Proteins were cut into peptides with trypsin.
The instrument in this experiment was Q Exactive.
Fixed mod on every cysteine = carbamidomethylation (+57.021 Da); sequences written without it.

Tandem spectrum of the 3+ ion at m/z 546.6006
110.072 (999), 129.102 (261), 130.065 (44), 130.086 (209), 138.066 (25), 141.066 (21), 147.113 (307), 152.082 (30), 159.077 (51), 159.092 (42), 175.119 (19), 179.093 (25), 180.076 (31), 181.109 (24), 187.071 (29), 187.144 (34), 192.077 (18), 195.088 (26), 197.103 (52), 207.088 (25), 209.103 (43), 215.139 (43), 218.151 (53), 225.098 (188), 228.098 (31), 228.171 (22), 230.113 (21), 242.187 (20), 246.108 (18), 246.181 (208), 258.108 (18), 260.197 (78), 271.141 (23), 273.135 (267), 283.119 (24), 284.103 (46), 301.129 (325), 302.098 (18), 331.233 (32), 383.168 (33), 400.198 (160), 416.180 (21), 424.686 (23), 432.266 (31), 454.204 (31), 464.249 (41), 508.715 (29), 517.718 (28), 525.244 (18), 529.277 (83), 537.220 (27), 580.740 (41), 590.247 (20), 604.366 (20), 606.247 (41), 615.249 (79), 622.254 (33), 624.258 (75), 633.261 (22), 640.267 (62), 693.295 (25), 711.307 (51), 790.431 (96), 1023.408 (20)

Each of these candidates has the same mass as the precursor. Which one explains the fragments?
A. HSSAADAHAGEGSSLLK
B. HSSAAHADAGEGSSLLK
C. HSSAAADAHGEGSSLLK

Best fit: C
For the b and y ions, the match counts are 12 for A, 11 for B and 15 for C.

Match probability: 0.99
Fragment ions:
147.113,y1
260.197,y2
187.144,y3^2
604.366,y6
790.431,y8
464.249,y9^2
225.098,b2
383.168,b4
454.204,b5
525.244,b6
640.267,b7
711.307,b8
424.686,b9^2
517.718,b11^2
633.261,b14^2
129.102,y1-H2O
130.086,y1-NH3
242.187,y2-H2O
207.088,b2-H2O
622.254,b7-H2O
693.295,b8-H2O
508.715,b11-H2O^2
537.220,b12-H2O^2
580.740,b13-H2O^2
624.258,b14-H2O^2
197.103,a2
141.066,internal SA-H2O
159.077,internal SA
181.109,internal AH-CO
187.071,internal AD
195.088,internal HG
209.103,internal AH
228.098,internal SSA-H2O
230.113,internal SAA
246.108,internal SSA
258.108,internal AAD
110.072,immonium H